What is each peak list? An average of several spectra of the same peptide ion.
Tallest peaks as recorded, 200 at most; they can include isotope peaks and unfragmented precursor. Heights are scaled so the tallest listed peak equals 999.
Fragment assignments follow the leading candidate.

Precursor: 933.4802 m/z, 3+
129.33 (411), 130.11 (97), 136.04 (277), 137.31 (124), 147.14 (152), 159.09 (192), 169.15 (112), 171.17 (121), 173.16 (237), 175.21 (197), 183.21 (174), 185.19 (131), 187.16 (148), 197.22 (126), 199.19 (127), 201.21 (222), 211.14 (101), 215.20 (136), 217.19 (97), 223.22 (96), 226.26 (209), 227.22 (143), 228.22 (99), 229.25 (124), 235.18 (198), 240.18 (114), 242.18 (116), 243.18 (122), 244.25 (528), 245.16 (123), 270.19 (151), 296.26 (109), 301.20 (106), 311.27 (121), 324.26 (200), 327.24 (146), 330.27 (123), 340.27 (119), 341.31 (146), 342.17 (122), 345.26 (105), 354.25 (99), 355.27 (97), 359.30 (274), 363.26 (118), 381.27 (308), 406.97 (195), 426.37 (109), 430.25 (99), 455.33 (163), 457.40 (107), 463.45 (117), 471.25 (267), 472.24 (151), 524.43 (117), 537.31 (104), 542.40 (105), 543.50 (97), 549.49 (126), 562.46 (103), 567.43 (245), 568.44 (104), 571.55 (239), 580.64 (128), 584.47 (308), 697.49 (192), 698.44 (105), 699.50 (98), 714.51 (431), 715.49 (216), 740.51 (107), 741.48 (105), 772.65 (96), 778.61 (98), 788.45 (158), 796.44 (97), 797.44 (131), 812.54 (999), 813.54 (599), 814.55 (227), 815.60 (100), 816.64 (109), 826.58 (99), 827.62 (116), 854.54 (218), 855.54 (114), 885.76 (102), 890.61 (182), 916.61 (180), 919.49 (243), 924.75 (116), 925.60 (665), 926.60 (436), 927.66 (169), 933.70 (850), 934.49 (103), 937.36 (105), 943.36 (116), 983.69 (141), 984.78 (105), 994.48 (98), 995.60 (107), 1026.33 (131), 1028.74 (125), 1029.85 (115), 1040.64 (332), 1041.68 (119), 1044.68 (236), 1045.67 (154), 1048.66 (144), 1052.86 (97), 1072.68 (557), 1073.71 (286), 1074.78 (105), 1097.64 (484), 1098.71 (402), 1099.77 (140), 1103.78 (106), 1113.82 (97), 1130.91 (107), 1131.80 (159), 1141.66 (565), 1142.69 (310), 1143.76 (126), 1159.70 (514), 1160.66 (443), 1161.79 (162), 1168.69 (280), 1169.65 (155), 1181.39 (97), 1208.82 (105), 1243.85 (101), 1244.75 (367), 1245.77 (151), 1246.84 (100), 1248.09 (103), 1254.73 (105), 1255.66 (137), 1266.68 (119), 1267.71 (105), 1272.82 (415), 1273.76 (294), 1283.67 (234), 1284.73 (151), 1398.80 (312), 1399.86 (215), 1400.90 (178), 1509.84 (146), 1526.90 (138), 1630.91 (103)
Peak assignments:
147.14  y1+
244.25  y2+
381.27  y3+
567.43  y4+
714.51  y5+
813.54  y6+
926.60  y7+
983.69  y8+
1040.64  y9+
1097.64  y10+
1168.69  y11+
1283.67  y12+
1398.80  y13+
1526.90  y14+
270.19  b2+
327.24  b3+
455.33  b4+
584.47  b5+
697.49  b6+
812.54  b7+
406.97  b7++
925.60  b8+
463.45  b8++
1072.68  b9+
1159.70  b10+
1272.82  b11+
1630.91  b14+
226.26  y2-H2O+
363.26  y3-H2O+
1141.66  b10-H2O+
1254.73  b11-H2O+
1044.68  a9+
1244.75  a11+
129.33  a1+ or y1-H2O+
159.09  imm W
568.44  y4+ isotope
698.44  b6+ isotope
715.49  y5+ isotope
814.55  y6+ isotope
927.66  y7+ isotope
984.78  y8+ isotope
1041.68  y9+ isotope
1073.71  b9+ isotope
1098.71  y10+ isotope
1142.69  b10-H2O+ isotope
1160.66  b10+ isotope
1169.65  y11+ isotope
1273.76  b11+ isotope
1284.73  y12+ isotope
1399.86  y13+ isotope
Candidate: RLGQELDLFSIQDDAGGGLVFWHPK, probability 99%
Elemental formula: C128H192N34O37; Theoretical neutral mass: 2797.4188 Da; Order not fixed by the main ion series: R1-L2

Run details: Taxonomy: Zea mays. Dissociation method: HCD. The fragment scans are low resolution (about ±0.5 m/z).